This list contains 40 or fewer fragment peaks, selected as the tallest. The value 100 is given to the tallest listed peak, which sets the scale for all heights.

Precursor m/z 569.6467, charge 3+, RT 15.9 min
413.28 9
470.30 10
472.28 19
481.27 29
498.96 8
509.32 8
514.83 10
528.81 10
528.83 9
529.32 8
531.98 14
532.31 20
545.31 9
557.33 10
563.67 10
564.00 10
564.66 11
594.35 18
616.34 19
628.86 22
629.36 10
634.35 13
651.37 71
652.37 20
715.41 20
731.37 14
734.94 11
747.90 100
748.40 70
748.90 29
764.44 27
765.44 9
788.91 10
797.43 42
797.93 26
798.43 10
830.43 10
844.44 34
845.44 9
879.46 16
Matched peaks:
mz,ion
472.28,b9++
481.27,y4+
509.32,b5-NH3+ or b15+++
528.81,b10++
557.33,b11++
564.00,precursor-H2O+++
594.35,y5+
634.35,y6-NH3+
651.37,y6+
652.37,y6+ iso1
734.94,b14++
747.90,y14++
764.44,y7+
765.44,y7+ iso1
797.43,y15++
879.46,y8+
Peptide call: IVGKKC(cam)AADLGLNKGY (0.99)
Modified residues: carbamidomethylation on C6
Chemical formula: C75H127N21O22S
Precursor mass error: -0.1 ppm
Protein: Adenosine 5'-monophosphoramidase HINT1 (HINT1, P49773)
Residues: 79-94
Precursor neutral mass: 1705.918 Da
Cleavage: one end was not made by the enzyme
Order not fixed by the main ion series: G3-A8, N13-K14, G15-Y16

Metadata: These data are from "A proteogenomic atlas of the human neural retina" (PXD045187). In terms of species, the sample is from Homo sapiens. Conditions of this sample: material: neural retina; clinical group: healthy (no visual impairment). The digesting enzyme was chymotrypsin. The data come from timsTOF Pro 2. Expect fragment mass errors of up to 0.5 m/z.